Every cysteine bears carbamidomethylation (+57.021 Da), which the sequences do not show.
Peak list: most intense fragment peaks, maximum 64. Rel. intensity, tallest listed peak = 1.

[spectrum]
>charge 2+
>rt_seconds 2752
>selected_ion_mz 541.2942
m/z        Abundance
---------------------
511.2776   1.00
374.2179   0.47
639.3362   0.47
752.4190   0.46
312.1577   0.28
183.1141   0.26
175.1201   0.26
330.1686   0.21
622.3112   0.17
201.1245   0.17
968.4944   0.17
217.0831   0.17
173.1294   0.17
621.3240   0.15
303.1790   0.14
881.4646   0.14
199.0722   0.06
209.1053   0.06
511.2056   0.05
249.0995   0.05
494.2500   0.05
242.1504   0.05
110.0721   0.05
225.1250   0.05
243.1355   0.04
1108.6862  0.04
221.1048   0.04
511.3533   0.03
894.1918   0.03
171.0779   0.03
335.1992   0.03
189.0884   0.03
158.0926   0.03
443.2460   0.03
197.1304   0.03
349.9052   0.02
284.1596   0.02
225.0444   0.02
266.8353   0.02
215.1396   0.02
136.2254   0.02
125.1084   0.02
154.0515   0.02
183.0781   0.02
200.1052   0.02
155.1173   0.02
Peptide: LSELQHAQR - 0.99
Elemental formula: C45H76N16O15; Calculated monoisotopic mass: 1080.5676 Da; Precursor error: +5.8 ppm; Explained intensity: 88%; Bonds covered: 8 of 8; Source protein: Guanylate-binding protein 5 (GBP5, Q96PP8); Species: Homo sapiens; Precursor neutral mass: 1080.574 Da; Residues the ladder does not order: none
Fragment matches: 175.12 y1+ | 303.18 y2+ | 374.22 y3+ | 511.28 y4+ | 639.34 y5+ | 752.42 y6+ | 881.46 y7+ | 968.49 y8+ | 201.12 b2+ | 330.17 b3+ | 158.09 y1-NH3+ | 494.25 y4-NH3+ | 622.31 y5-NH3+ | 183.11 b2-H2O+ | 312.16 b3-H2O+ | 173.13 a2+ | 189.09 SE-CO internal | 199.07 SE-H2O internal | 200.11 AQ internal | 209.11 HA internal | 215.14 EL-CO internal | 217.08 SE internal | 225.13 EL-H2O internal | 242.15 LQ internal | 243.14 EL internal | 110.07 H immonium

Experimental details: Taxon: Homo sapiens. Ions fragmented via HCD.